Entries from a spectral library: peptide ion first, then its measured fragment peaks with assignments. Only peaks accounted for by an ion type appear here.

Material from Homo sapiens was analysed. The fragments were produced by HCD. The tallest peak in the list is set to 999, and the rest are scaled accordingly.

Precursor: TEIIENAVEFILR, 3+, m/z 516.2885
120.081	50	immonium F
175.119	81	y1+
199.181	31	int II-CO
201.124	22	int VE-CO
203.103	70	a2+
227.176	21	int II
229.119	42	int VE
231.098	122	b2+
243.134	12	int EI
244.094	11	int EN
271.178	18	y2-NH3+
274.682	19	y4++
288.204	105	y2+
315.130	11	int ENA
344.182	72	b3+
356.218	12	int EII
357.178	21	int IEN
388.739	45	y6++
401.287	108	y3+
428.214	18	int IENA
457.267	45	b4+
548.357	371	y4+
586.309	43	b5+
659.390	60	y5-H2O+
677.400	999	y5+
682.339	17	b6-H2O+
683.332	28	b6-NH3+
700.352	145	b6+
743.399	23	a7+
753.380	71	b7-H2O+
754.367	137	b7-NH3+
771.390	339	b7+
776.468	170	y6+
847.512	21	y7+
853.434	20	b8-NH3+
870.455	17	b8+
961.546	24	y8+
999.499	20	b9+
1090.591	23	y9+
Reliability: very strong, 99%

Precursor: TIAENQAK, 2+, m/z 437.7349
147.113	10	y1+
187.145	999	a2+
201.088	18	int AE
215.140	151	b2+
218.150	21	y2+
243.110	43	int NQ
286.178	11	b3+
314.147	14	int NQA
315.130	17	int AEN
328.199	12	y3-H2O+
329.183	21	y3-NH3+
346.210	18	y3+
460.253	85	y4+
571.281	14	y5-H2O+
589.296	79	y5+
642.320	11	y6-H2O+
643.307	39	y6-NH3+
660.334	922	y6+
773.418	28	y7+
Reliability: very strong, 99%

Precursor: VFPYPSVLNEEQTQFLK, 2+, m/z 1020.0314
101.071	70	immonium Q
102.055	56	immonium E
120.081	564	immonium F
129.102	224	y1-H2O+
130.086	160	y1-NH3+
136.076	350	immonium Y
147.113	221	y1+
157.096	68	int PS-CO
167.081	149	int PS-H2O
185.092	216	int PS
217.133	54	int FP-CO
219.150	366	a2+
228.133	36	int LN
233.129	999	int PY-CO
245.128	62	int FP
247.145	438	b2+
260.196	57	y2+
261.123	430	int PY
266.150	240	int PSV-H2O
284.161	382	int PSV
344.196	169	b3+
407.265	167	y3+
445.207	49	int PYPS
511.283	54	int PSVLN
636.372	136	y5+
657.357	39	int PYPSVL
764.430	72	y6+
766.903	300	y13++
848.435	59	y14++
875.453	36	y7-H2O+
893.470	163	y7+
1022.513	82	y8+
1136.556	385	y9+
1249.645	410	y10+
1257.626	48	b11-H2O+
1348.707	70	y11+
1435.737	161	y12+
1515.771	60	y13-NH3+
1532.806	536	y13+
Reliability: very strong, 99%

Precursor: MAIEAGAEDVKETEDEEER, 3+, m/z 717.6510
102.056	513	immonium E
104.053	467	immonium M
157.134	175	int AI-CO
175.090	835	a2+
175.119	406	y1+
185.128	126	int AI
200.103	123	int AGA
201.087	133	int EA
203.085	999	b2+
213.087	169	int ET-H2O
215.139	315	int IE-CO
217.082	155	int ED-CO
231.096	199	int ET
241.081	126	int EE-H2O
243.135	309	int IE
245.076	322	int ED
258.109	140	int EAG
259.092	179	int EE
304.162	221	y2+
314.170	147	int AIE
316.114	117	int AED
316.173	207	b3+
373.134	191	int GAED
562.247	314	y4+
582.756	182	y9++
632.290	181	y10++
806.319	146	y6+
818.347	331	y14++
853.871	595	y15++
907.368	518	y7+
909.395	307	y16-H2O++
918.391	438	y16++
974.937	189	y17++
975.435	266	y17++ iso1
1010.450	165	y18++
1036.407	719	y8+
1164.506	539	y9+
1263.579	199	y10+
1378.590	247	y11+
Reliability: very strong, 99%

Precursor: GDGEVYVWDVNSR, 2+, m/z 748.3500
136.076	251	immonium Y
159.077	49	int GE-CO
159.093	36	immonium W
173.055	43	b2+
175.119	102	y1+
187.072	312	int GE
229.117	44	int EV
230.077	91	b3+
235.144	66	int VY-CO
262.152	45	y2+
263.139	297	int VY
286.141	207	int GEV
341.108	198	b4-H2O+
359.120	290	b4+
430.194	77	a5+
440.178	79	b5-H2O+
458.190	156	b5+
475.263	253	y4+
590.289	283	y5+
776.369	850	y6+
875.433	603	y7+
1038.506	999	y8+
1137.575	218	y9+
Reliability: strong, 90%